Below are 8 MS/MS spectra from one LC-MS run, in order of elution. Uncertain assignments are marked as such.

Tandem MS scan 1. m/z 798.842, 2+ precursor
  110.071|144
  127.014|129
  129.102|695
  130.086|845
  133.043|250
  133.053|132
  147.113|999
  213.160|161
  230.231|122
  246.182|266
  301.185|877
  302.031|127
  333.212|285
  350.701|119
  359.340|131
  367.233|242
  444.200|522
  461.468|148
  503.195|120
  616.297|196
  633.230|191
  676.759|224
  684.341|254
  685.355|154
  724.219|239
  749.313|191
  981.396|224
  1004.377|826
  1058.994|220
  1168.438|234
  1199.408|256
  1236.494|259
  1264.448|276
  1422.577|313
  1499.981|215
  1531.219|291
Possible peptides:
  VGIC[Carbamidomethyl]GEHGGDMESVK with a sodium ion in place of a proton (+21.982 Da); the site is not settled (prob. 0.40)
  something unlisted (prob. 0.60)
Measured neutral mass: 1595.669 Da
Peak annotations: 147.113 y1, 130.086 y1-NH3, 1004.377 b10, 129.102 a2, 1422.577 y13-H2O, 333.212 y3, 1264.448 b12, 246.182 y2, 133.043 imm. C(cam), 981.396 y9, 749.313 y14++, 110.071 imm. H

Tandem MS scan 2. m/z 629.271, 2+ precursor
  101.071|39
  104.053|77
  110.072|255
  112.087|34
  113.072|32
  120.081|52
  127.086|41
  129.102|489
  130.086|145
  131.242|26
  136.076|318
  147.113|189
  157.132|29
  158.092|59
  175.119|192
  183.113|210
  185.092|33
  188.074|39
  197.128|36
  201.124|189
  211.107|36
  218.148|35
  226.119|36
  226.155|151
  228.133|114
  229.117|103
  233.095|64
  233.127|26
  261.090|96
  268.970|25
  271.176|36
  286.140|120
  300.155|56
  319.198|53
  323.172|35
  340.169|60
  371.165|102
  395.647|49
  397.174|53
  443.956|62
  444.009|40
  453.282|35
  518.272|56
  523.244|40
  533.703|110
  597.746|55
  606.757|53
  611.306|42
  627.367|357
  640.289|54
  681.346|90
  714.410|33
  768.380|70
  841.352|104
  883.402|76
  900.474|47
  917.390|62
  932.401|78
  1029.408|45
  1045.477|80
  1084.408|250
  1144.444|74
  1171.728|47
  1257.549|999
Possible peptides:
  LN[Deamidated]GMDDYETAK (prob. 0.99)
Intensity explained: 30% | Measured neutral mass: 1256.527 Da
Peak annotations: 129.102 y1-H2O, 136.076 imm. Y, 201.124 a2, 147.113 y1, 130.086 y1-NH3, 286.140 b3, 841.352 y7, 229.117 b2, 104.053 imm. M, 1144.444 y10, 319.198 y3, 1029.408 y9, 611.306 y5, 211.107 b2-H2O, 218.148 y2

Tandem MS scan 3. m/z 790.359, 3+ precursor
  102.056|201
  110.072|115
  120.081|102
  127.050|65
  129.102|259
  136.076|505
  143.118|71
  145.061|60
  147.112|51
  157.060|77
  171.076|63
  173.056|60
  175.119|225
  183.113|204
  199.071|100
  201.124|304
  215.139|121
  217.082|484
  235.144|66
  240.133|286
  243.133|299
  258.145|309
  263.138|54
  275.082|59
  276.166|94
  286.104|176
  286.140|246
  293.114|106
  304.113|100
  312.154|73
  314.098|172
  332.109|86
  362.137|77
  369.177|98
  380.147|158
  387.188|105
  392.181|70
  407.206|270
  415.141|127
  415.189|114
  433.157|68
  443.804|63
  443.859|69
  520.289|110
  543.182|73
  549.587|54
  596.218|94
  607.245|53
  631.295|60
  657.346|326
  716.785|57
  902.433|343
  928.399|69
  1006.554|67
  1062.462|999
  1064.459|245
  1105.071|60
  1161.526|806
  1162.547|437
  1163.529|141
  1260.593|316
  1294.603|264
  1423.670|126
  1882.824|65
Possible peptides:
  N[Deamidated]GIEVTDSEYVVC[Carbamidomethyl]NMHIMTR (prob. 0.95)
Intensity explained: 72% | Measured neutral mass: 2368.055 Da
Peak annotations: 1062.462 y8, 1161.526 y9, 136.076 imm. Y, 217.082 internal-TD, 902.433 y7, 657.346 y5, 1260.593 y10, 258.145 a3, 201.124 internal-VT, 243.133 internal-IE, 407.206 y3, 286.140 b3, 175.119 y1, 183.113 internal-VT-H2O, 102.056 imm. E, 286.104 internal-TDS-H2O, 314.098 internal-DSE-H2O, 380.147 internal-SEY, 1423.670 y11, 215.139 internal-IE-CO, 110.072 imm. H, 415.189 b4, 520.289 y4, 293.114 internal-EY, 387.188 a4, 199.071 internal-TD-H2O, 304.113 internal-TDS, 276.166 y2, 332.109 internal-DSE, 543.182 internal-C[Carbamidomethyl]NMH, 392.181 internal-EYV, 928.399 y15++, 433.157 internal-TDSE, 235.144 internal-YV-CO, 173.056 b2, 145.061 a2, 275.082 internal-C[Carbamidomethyl]N, 263.138 internal-YV

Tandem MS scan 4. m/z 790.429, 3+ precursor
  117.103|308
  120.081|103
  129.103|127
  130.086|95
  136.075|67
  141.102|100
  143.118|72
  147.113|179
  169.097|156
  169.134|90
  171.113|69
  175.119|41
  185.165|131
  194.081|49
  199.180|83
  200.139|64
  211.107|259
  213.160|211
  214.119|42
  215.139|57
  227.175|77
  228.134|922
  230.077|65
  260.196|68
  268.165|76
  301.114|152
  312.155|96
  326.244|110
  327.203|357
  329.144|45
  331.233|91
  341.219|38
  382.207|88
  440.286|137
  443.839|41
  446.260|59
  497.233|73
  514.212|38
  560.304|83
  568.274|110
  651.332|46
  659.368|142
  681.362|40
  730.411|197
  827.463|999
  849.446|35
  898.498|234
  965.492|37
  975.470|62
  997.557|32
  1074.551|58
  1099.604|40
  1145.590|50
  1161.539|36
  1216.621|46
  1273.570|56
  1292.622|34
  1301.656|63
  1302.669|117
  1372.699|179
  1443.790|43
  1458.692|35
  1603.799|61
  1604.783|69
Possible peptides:
  VQVLIVNPVDSDAVAPAVNDAIK + a sodium ion in place of a proton (+21.982 Da) (site open) (prob. 0.90)
Measured neutral mass: 2368.265 Da
Peak annotations: 827.463 y8, 228.134 b2, 327.203 b3, 211.107 b2-NH3, 898.498 y9, 213.160 internal-VL, 730.411 y7, 1372.699 b13, 147.113 y1, 169.097 internal-AP, 301.114 internal-NDA, 659.368 y6, 440.286 b4, 185.165 internal-VL-CO, 129.103 y1-H2O, 326.244 internal-VLI, 568.274 internal-PAVNDA, 141.102 internal-AP-CO, 312.155 internal-PVD, 130.086 y1-NH3, 331.233 y3, 382.207 internal-PAVN, 199.180 internal-LI-CO, 560.304 y5, 227.175 internal-LI, 268.165 internal-VAP, 497.233 internal-PAVND, 143.118 internal-AV-CO, 171.113 internal-AV, 260.196 y2, 230.077 internal-ND, 200.139 a2, 1301.656 b12, 1603.799 y16, 446.260 y4, 329.144 internal-VND, 214.119 internal-VN, 341.219 internal-QVL, 965.492 y19++, 1292.622 y13, 997.557 y10

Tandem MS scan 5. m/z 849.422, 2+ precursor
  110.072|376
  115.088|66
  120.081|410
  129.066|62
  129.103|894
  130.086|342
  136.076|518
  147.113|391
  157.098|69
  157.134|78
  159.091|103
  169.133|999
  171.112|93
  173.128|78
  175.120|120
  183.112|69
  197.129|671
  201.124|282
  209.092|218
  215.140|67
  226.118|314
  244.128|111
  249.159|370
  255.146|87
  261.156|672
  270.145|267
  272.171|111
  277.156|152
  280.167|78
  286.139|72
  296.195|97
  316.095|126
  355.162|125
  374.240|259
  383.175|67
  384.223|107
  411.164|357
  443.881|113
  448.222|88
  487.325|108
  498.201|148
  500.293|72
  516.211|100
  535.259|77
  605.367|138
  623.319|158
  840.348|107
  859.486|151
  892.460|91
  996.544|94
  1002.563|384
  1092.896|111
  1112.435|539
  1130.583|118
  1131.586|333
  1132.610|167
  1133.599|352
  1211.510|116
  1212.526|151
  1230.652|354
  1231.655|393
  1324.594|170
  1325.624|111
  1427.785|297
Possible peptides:
  C[Pyro-carbamidomethyl]ATLSWHSADVLLNK (prob. 0.70)
  something unlisted (prob. 0.30)
Measured neutral mass: 1696.829 Da
Peak annotations: 129.103 y1-H2O, 261.156 y2, 1112.435 b10, 147.113 y1, 110.072 imm. H, 411.164 b4-H2O, 130.086 y1-NH3, 374.240 y3, 1324.594 b12, 859.486 y8, 498.201 b5-H2O, 316.095 b3, 1211.510 b11, 244.128 y2-NH3, 487.325 y4, 159.091 imm. W, 516.211 b5, 996.544 y9, 286.139 internal-ADV

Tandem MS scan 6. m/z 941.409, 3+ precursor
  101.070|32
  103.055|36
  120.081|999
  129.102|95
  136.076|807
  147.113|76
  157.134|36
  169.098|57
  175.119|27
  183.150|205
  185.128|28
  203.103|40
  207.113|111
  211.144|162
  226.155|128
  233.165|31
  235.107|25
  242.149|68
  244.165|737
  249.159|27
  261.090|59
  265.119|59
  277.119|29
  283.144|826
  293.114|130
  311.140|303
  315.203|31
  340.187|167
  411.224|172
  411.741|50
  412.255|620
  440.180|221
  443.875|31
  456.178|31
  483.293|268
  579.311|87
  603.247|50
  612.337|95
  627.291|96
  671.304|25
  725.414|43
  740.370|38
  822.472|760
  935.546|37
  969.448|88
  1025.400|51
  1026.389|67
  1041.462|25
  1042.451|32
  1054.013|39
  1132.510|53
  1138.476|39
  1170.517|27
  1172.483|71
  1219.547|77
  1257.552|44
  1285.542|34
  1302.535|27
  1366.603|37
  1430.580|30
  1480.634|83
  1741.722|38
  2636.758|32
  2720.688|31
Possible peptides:
  IAGATEGTTSFM[Oxidation]GTDFSYNDISFMSR (prob. 0.90)
Intensity explained: 26% | Measured neutral mass: 2821.205 Da
Peak annotations: 120.081 imm. F, 136.076 imm. Y, 627.291 y5, 969.448 y8, 1219.547 y10, 242.149 b3, 1132.510 y9, 740.370 y6, 1366.603 y11, 157.134 a2, 185.128 b2, 175.119 y1

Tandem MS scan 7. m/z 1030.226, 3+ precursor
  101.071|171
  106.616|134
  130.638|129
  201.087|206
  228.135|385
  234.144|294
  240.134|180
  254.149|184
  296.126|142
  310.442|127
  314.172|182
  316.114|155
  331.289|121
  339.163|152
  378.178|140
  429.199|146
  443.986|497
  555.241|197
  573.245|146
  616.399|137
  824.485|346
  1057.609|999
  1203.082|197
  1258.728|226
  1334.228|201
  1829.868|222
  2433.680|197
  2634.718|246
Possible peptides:
  GSIDAELVQLNASIANYASLPTDKGLLVSK at M+1 (prob. 0.60)
  something unlisted (prob. 0.40)
Measured neutral mass: 3087.656 Da (M+1 peak)
Peak annotations: 1057.609 y10, 234.144 y2, 555.241 b6-H2O, 314.172 internal-AEL, 240.134 b3-H2O, 101.071 imm. Q, 316.114 internal-DAE, 429.199 internal-IDAE, 573.245 b6, 616.399 y6

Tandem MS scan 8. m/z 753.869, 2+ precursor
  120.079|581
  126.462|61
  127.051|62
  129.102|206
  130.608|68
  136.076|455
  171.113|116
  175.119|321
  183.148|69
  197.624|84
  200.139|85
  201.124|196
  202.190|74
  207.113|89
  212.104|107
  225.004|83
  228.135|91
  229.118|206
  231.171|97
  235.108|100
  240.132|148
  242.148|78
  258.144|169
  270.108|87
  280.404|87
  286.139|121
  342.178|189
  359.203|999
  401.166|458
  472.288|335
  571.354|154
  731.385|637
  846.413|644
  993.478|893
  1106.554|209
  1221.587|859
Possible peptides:
  N[Deamidated]GIDLFDC[Carbamidomethyl]VLPSR (prob. 0.90)
Intensity explained: 77% | Measured neutral mass: 1505.723 Da
Peak annotations: 359.203 y3, 993.478 y8, 1221.587 y10, 846.413 y7, 731.385 y6, 120.079 imm. F, 401.166 b4, 472.288 y4, 175.119 y1, 1106.554 y9, 229.118 internal-ID, 201.124 internal-ID-CO, 342.178 y3-NH3, 258.144 a3, 571.354 y5, 286.139 b3, 171.113 internal-GI

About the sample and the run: The sample: material: cell pellet. The peptides come from proteins digested with trypsin. Acquired on Q Exactive.